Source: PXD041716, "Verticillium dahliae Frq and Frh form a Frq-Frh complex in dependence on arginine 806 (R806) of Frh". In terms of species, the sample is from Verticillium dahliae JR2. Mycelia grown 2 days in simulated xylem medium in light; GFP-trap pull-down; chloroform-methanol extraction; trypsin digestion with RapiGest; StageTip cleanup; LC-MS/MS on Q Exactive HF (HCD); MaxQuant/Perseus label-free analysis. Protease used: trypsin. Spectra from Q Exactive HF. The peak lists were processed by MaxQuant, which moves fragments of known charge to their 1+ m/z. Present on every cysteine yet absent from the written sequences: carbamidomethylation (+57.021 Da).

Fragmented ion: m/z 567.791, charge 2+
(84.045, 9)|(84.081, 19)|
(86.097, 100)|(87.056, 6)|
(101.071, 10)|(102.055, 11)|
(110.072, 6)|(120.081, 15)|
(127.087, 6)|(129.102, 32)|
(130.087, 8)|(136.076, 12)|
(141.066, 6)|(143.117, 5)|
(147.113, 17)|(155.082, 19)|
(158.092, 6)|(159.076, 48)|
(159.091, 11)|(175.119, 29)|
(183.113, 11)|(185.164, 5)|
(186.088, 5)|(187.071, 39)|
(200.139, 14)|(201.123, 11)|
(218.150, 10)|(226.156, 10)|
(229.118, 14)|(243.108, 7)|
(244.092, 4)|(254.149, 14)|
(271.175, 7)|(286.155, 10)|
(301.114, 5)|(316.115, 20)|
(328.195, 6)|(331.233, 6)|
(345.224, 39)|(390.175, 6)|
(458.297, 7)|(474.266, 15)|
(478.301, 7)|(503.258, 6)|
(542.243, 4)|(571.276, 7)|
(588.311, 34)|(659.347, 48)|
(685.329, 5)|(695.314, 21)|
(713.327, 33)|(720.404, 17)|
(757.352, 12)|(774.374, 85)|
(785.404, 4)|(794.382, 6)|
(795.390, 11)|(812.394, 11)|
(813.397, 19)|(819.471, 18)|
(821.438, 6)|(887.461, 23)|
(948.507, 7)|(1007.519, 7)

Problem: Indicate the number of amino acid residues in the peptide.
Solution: Number of residues: 10.

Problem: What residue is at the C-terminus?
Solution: Lysine (K)

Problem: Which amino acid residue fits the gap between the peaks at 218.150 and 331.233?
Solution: The gap amounts to 113.083; the matching residue is leucine or isoleucine (L/I) at residue mass 113.084.

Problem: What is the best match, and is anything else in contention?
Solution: DAEVNQFLAK 0.99

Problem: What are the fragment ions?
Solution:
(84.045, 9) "imm(E-H2O)"|(84.081, 19) "imm(K-NH3)"|
(86.097, 100) "imm(L/I)"|(87.056, 6) "imm(N)"|
(101.071, 10) "imm(Q)"|(102.055, 11) "imm(E)"|
(110.072, 6) "n/a"|(120.081, 15) "imm(F)"|
(127.087, 6) "n/a"|(129.102, 32) "y1-H2O"|
(130.087, 8) "y1-NH3"|(136.076, 12) "n/a"|
(141.066, 6) "n/a"|(143.117, 5) "n/a"|
(147.113, 17) "y1"|(155.082, 19) "n/a"|
(158.092, 6) "n/a"|(159.076, 48) "a2"|
(159.091, 11) "n/a"|(175.119, 29) "n/a"|
(183.113, 11) "n/a"|(185.164, 5) "n/a"|
(186.088, 5) "n/a"|(187.071, 39) "b2"|
(200.139, 14) "y2-H2O"|(201.123, 11) "y2-NH3"|
(218.150, 10) "y2"|(226.156, 10) "n/a"|
(229.118, 14) "n/a"|(243.108, 7) "n/a"|
(244.092, 4) "n/a"|(254.149, 14) "n/a"|
(271.175, 7) "n/a"|(286.155, 10) "n/a"|
(301.114, 5) "n/a"|(316.115, 20) "b3"|
(328.195, 6) "n/a"|(331.233, 6) "y3"|
(345.224, 39) "n/a"|(390.175, 6) "NQF internal"|
(458.297, 7) "n/a"|(474.266, 15) "n/a"|
(478.301, 7) "y4"|(503.258, 6) "NQFL internal"|
(542.243, 4) "n/a"|(571.276, 7) "n/a"|
(588.311, 34) "n/a"|(659.347, 48) "n/a"|
(685.329, 5) "n/a"|(695.314, 21) "n/a"|
(713.327, 33) "n/a"|(720.404, 17) "y6"|
(757.352, 12) "n/a"|(774.374, 85) "n/a"|
(785.404, 4) "n/a"|(794.382, 6) "n/a"|
(795.390, 11) "n/a"|(812.394, 11) "n/a"|
(813.397, 19) "n/a"|(819.471, 18) "y7"|
(821.438, 6) "n/a"|(887.461, 23) "n/a"|
(948.507, 7) "y8"|(1007.519, 7) "n/a"

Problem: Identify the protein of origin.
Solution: Short chain dehydrogenase (BJF96_g10302, A0AA45AH17), residues 237 to 246.

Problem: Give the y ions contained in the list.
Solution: y1, y2, y3, y4, y6, y7 and y8.

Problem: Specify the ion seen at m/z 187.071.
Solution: m/z: 187.071 | Ion: b2 | Description: the first 2 residues (DA), charge 1+

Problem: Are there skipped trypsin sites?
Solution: Missed cleavages: none.